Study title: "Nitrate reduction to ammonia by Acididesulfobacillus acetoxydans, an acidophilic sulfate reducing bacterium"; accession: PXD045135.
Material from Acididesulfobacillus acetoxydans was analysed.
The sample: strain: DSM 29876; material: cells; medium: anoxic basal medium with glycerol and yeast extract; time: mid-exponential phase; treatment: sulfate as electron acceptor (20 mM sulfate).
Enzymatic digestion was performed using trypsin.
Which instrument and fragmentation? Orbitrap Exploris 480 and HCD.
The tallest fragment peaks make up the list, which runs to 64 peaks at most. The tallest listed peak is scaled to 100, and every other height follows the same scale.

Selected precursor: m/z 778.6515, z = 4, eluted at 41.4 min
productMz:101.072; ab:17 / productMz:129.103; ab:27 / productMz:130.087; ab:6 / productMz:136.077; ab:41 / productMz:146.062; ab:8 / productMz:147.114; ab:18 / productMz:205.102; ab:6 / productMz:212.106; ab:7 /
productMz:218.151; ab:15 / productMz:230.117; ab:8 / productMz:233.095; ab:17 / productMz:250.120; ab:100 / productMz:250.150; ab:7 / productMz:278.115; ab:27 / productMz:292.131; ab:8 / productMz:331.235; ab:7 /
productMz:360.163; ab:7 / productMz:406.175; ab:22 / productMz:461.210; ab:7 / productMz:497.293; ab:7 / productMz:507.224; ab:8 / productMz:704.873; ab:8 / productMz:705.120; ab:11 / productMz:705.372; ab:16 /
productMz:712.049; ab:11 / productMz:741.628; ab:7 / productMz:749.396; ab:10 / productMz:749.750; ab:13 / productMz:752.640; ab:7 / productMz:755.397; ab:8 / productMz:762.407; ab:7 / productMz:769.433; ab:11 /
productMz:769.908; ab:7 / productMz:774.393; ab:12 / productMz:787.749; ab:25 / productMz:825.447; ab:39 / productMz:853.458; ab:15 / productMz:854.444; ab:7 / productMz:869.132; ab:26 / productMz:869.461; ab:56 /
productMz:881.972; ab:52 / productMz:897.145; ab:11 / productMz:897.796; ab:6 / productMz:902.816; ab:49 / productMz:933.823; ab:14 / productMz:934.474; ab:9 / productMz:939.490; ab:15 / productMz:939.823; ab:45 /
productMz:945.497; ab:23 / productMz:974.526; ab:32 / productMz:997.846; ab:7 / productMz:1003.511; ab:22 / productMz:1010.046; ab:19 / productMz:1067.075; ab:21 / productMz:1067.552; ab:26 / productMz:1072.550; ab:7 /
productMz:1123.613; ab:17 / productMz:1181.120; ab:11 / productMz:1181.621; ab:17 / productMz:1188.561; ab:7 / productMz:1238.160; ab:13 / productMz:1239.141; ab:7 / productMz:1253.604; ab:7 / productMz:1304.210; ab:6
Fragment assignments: 147.114 = y1+ | 218.151 = y2+ | 331.235 = y3+ | 755.397 = y13++ | 853.458 = y15++ | 881.972 = y16++ | 974.526 = y18++ | 1010.046 = y19++ | 1067.075 = y20++ | 1123.613 = y21++ | 1181.120 = y22++ | 787.749 = y22+++ | 825.447 = y23+++ | 869.132 = y24+++ | 902.816 = y25+++ | 945.497 = y26+++ | 278.115 = b2+ | 406.175 = b3+ | 507.224 = b4+ | 129.103 = y1-H2O+ | 130.087 = y1-NH3+ | 250.150 = y5-NH3++ | 250.120 = a2+ | 774.393 = p-NH3++++ | 205.102 = int. TM-CO | 212.106 = int. QT-H2O | 230.117 = int. QT | 233.095 = int. TM | 292.131 = int. YQ | 360.163 = int. MLD | 461.210 = int. TMLD | 101.072 = imm Q | 136.077 = imm Y | 869.461 = y24+++ isotope | 1181.621 = y22++ isotope
Interpretation: NYQTMLDLNAGKGPVYMRTEEAIANLAK [0.99]
Modified residues: none | Theoretical neutral mass: 3110.5529 Da | Intensity explained: 70% | Bond coverage: 15 of 27 | From protein: Adenylyl-sulfate reductase (DEACI_0465, A0A8S0XAH9) | Organism: Acididesulfobacillus acetoxydans | Order not fixed by the main ion series: N1-Y2, G11-K12, P14-V15, Y16-N25